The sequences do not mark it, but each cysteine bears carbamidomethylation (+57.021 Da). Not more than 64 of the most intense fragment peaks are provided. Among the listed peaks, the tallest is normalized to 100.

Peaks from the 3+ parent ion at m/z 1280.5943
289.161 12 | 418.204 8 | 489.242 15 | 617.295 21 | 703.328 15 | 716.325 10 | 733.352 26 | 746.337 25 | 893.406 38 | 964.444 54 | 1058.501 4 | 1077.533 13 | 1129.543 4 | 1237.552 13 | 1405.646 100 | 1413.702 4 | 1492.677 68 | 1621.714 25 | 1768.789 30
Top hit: QIAEQYPDLANGIEVTDDVFESPACIAFEQAENR - confident, 99%
Chemical formula: C166H251N43O60S | Theoretical neutral mass: 3838.7632 Da | Explained intensity: 100% | Cleavages seen: 17 of 33 | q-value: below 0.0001 | Protein: Ornithine carbamoyltransferase, catabolic (arcB, Q88P53) | Residues: 288-321
Assigned peaks: y2 at 289.161, y3 at 418.204, y4 at 489.242, y5 at 617.295, y6 at 746.337, y7 at 893.406, y8 at 964.444, y9 at 1077.533, y10 at 1237.552, y12 at 1405.646, y12++ at 703.328, y13 at 1492.677, y14 at 1621.714, y15 at 1768.789, b6 at 733.352, b9 at 1058.501, b10 at 1129.543, b13 at 1413.702, b6-NH3 at 716.325

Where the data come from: The sample is from Pseudomonas putida KT2440. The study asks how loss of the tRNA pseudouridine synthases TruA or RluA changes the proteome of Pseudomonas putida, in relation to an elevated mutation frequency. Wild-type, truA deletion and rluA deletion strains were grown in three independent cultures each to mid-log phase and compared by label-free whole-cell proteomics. Sample details: strain: PaW85 (KT2440 isogenic); material: whole cells; genotype: wild type; medium: M9 glucose + casamino acids; time: mid-log phase. The protease used was trypsin. Instrument used: LTQ Orbitrap XL.